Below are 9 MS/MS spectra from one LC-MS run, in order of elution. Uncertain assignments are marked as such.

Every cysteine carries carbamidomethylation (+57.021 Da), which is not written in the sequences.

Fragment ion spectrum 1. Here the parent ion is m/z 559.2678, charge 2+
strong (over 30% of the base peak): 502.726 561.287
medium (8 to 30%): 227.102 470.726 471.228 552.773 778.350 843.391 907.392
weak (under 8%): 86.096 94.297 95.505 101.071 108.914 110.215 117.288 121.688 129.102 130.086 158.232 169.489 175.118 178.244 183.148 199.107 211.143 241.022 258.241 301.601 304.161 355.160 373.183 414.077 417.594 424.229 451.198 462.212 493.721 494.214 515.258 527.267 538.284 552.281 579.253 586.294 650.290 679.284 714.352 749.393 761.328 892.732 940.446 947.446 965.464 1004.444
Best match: IPEQAQM[Oxidation]ER
How sure: 99%
Other possibilities: nothing close
Calculated monoisotopic mass: 1116.5234 Da
Order not fixed by the main ion series: none
Fragment annotation: y8++ (502.726), y7+ (907.392), y6+ (778.350), y8-CH4SO++ isotope (471.228), y7-CH4SO+ (843.391), y8-CH4SO++ (470.726), y5+ (650.290), y6-CH4SO+ (714.352), y8+ (1004.444), y4+ (579.253), immonium L/I (86.096), PEQ internal (355.160), b2+ (211.143), a2+ (183.148), y8-NH3++ (494.214), y1+ (175.118), y5-CH4SO+ (586.294), precursor-CH4SO++ (527.267), y8-H2O++ (493.721), y8-CH4SO+ (940.446), y4-CH4SO+ (515.258), y2+ (304.161), y6-NH3+ (761.328), y3+ (451.198), immonium Q (101.071)

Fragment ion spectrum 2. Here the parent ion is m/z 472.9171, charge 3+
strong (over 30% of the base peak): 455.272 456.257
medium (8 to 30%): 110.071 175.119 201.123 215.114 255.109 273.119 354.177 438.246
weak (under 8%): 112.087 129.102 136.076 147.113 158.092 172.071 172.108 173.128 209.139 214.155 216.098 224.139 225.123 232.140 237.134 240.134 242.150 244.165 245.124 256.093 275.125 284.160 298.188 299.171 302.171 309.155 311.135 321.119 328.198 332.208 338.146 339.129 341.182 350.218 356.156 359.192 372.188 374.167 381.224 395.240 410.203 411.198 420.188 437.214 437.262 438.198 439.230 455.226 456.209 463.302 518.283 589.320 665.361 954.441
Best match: HVLLSDYAHHPK
How sure: 90%
Other possibilities: nothing close
Calculated monoisotopic mass: 1415.7310 Da
Order not fixed by the main ion series: H1-V2, S5-D6
Fragment annotation: immonium H (110.071), immonium Y (136.076), a2+ (209.139), b2+ (237.134), y2+ (244.165), b6+ (665.361), y1-H2O+ (129.102), b3+ (350.218), b3-H2O+ (332.208), y5+ (589.320), y3+ (381.224), b4+ (463.302), y4+ (518.283), y1+ (147.113), y8+ (954.441)

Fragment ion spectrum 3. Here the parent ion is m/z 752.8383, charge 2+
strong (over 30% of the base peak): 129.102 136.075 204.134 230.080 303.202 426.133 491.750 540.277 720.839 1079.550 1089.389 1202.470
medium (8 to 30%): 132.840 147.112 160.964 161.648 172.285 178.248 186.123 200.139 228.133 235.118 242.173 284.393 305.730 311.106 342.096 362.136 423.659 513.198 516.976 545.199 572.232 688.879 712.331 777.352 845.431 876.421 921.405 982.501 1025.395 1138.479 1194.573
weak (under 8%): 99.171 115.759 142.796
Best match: YM[Oxidation]DPHNDEALVGK
How sure: 99%
Other possibilities: nothing close
Calculated monoisotopic mass: 1503.6664 Da
Protein's organism: Prevotella intermedia
Order not fixed by the main ion series: Y1-M2, N6-A9
Fragment annotation: y2+ (204.134), y10++ (540.277), y10+ (1079.550), y3+ (303.202), precursor-CH4SO++ (720.839), immonium Y (136.075), b9+ (1089.389), b10+ (1202.470), y1-H2O+ (129.102), b3+ (426.133), y9++ (491.750), y2-H2O+ (186.123), b2+ (311.106), y9+ (982.501), b9++ (545.199), y1+ (147.112), b10-CH4SO+ (1138.479), b3-CH4SO+ (362.136), b9-CH4SO+ (1025.395), y11+ (1194.573), y8+ (845.431), PH internal (235.118)

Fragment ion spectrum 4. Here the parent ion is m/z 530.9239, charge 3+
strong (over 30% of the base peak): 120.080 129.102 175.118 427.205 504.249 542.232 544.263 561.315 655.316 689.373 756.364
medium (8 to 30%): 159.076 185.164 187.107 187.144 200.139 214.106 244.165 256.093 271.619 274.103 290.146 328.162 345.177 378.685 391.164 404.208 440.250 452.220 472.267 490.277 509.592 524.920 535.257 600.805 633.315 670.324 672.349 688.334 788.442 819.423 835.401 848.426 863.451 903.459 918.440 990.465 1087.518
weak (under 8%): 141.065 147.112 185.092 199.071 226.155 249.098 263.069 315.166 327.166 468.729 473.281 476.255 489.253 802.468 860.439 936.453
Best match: M[Oxidation]DKIPSFTIDHDR
How sure: 99%
Other possibilities: nothing close
Calculated monoisotopic mass: 1589.7508 Da
Order not fixed by the main ion series: M1-D2
Fragment annotation: y4+ (542.232), y3+ (427.205), y5+ (655.316), y9++ (544.263), y6+ (756.364), b4+ (504.249), immonium F (120.080), y1+ (175.118), b6+ (688.334), b6-H2O+ (670.324), y6++ (378.685), y9-H2O++ (535.257), b7+ (835.401), precursor-H2O+++ (524.920), y5++ (328.162), y9+ (1087.518), b4-CH4SO+ (440.250), y8+ (990.465), y3++ (214.106), y4++ (271.619), b3+ (391.164), y10++ (600.805), precursor-CH4SO+++ (509.592), y7++ (452.220), b8-H2O+ (918.440), y2+ (290.146), b8+ (936.453), b3-CH4SO+ (327.166), b2+ (263.069), PS internal (185.092), b8++ (468.729), b2-CH4SO+ (199.071), a4+ (476.255)
Another precursor seems to contribute: LSNICAGIGR, 2+, precursor 530.78. Ions: b3+ (315.166), y5+ (473.281), y6+ (633.315), y8+ (860.439)

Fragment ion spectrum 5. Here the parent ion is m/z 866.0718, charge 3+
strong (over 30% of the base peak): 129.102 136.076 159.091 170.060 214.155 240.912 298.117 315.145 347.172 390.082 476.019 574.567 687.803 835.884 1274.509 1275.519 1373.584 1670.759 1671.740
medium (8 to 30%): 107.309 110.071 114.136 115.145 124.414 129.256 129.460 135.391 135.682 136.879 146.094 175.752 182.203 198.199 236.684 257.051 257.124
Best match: WQQIQQNPTVVCDTGHNEAGWK
How sure: 60%
Other possibilities: nothing close
Fragment annotation: immonium W (159.091), y15++ (835.884), y12+ (1373.584), b2+ (315.145), y15+ (1670.759), y1-H2O+ (129.102), b2-NH3+ (298.117), immonium H (110.071)

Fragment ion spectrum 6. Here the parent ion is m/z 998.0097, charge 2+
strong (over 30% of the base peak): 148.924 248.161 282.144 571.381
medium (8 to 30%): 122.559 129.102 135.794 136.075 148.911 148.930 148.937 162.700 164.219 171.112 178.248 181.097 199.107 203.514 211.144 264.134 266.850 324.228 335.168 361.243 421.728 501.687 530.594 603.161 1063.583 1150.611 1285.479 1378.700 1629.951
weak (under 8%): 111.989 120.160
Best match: FAPTTVNNSNNTYPLITK
How sure: 90%
Other possibilities: nothing close
Calculated monoisotopic mass: 1994.0109 Da
Order not fixed by the main ion series: F1-V6, N10-Y13, P14-L15, T17-K18
Fragment annotation: y5+ (571.381), y2+ (248.161), y12+ (1378.700), y10+ (1150.611), y3+ (361.243), y9+ (1063.583), PLI internal (324.228), immonium Y (136.075), y1-H2O+ (129.102)

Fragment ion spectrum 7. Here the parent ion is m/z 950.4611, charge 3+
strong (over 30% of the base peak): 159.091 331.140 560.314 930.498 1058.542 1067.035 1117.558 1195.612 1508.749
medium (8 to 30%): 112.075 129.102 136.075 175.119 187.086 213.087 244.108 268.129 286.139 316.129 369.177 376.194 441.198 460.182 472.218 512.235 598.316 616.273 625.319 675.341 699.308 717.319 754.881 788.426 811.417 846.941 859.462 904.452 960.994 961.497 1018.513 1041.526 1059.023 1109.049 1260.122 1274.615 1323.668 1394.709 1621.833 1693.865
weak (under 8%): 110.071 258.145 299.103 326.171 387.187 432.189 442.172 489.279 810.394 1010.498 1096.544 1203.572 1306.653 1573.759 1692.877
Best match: YPVTPHDEAM[Oxidation]ALGEEATGKDTKGIFR
How sure: 60%
Other possibilities: nothing close
Fragment annotation: y14+ (1508.749), y16++ (846.941), y14++ (754.881), y15+ (1621.833), y15++ (811.417), y1+ (175.119), immonium Y (136.075), immonium H (110.071), y16+ (1692.877)

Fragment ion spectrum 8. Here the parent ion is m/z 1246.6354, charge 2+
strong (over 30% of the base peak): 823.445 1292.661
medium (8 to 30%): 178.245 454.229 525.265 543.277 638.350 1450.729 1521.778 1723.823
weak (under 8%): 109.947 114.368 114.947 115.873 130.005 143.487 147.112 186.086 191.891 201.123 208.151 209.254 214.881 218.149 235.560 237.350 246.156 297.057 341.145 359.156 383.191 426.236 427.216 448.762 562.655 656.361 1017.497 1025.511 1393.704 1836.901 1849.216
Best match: AGETIALISDAGTPGISDPGFYLAR
How sure: 90%
Other possibilities: nothing close
Calculated monoisotopic mass: 2491.2595 Da
Protein's organism: Prevotella intermedia
Order not fixed by the main ion series: A1-T4, I5-A6, S9-D10, P14-I16, S17-D18, P19-L23, A24-R25
Fragment annotation: y7+ (823.445), y12+ (1292.661), y17+ (1723.823), y14+ (1450.729), b6-H2O+ (525.265), b6+ (543.277), y15+ (1521.778), b5-H2O+ (454.229), b7-H2O+ (638.350), y18+ (1836.901), b4-H2O+ (341.145), b7+ (656.361), y13+ (1393.704), y9+ (1025.511), y2+ (246.156), b4+ (359.156), IS internal (201.123)

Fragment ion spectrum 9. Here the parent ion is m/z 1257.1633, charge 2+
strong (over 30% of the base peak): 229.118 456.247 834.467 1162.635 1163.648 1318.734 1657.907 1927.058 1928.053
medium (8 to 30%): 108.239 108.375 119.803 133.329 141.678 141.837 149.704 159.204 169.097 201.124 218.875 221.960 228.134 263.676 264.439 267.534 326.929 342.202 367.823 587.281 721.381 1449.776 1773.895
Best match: DLLNMPATPLEGVQTVLSTLSSAR
How sure: 90%
Other possibilities: nothing close
Calculated monoisotopic mass: 2512.3207 Da
Order not fixed by the main ion series: D1-L2, P6-T8, P9-E11, G12-V13, Q14-V16, S18-R24
Fragment annotation: y16+ (1657.907), y19+ isotope (1928.053), y13+ (1318.734), y11+ isotope (1163.648), y19+ (1927.058), b4+ (456.247), y11+ (1162.635), y8+ (834.467), b2+ (229.118), y7+ (721.381), PA internal (169.097), b3+ (342.202), b5+ (587.281), LN internal (228.134), a2+ (201.124)

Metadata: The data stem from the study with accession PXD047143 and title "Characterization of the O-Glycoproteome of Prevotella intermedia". The sample was prepared from Prevotella intermedia ATCC 25611 = DSM 20706. Cells lysed and fractionated; SDS-PAGE into 12 gel segments, in-gel trypsin digestion; Dionex UHPLC with Orbitrap Fusion Lumos, FAIMS, HCD/CID/ETD/EThcD. Conditions of this sample: strain: ATCC 25611. Cleaved with trypsin. Tandem mass spectra were obtained on Orbitrap Fusion Lumos.